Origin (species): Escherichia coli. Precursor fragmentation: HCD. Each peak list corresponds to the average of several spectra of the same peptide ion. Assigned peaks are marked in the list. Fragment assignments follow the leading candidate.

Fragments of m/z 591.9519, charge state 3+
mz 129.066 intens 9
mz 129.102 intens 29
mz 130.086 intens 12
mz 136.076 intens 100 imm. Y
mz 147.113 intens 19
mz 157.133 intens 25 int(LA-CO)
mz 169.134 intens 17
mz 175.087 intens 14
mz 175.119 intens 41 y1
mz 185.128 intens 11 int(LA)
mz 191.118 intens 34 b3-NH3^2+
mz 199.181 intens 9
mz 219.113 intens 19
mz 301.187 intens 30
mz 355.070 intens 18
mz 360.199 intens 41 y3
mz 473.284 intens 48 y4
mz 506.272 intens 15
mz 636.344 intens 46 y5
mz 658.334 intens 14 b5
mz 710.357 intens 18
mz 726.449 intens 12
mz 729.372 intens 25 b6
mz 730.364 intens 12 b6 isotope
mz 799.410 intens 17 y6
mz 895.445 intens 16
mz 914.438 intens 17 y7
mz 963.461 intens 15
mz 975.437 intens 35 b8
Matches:
1. QRLEMAMDYYLANR (prob. 0.99)
Formula: C76H120N22O23S2
Theoretical neutral mass: 1772.8338 Da
Intensity explained: 65%
Bond coverage: 8 of 13
Taxon: Escherichia coli
Residues whose order the peaks leave open: Q1-M5, A12-N13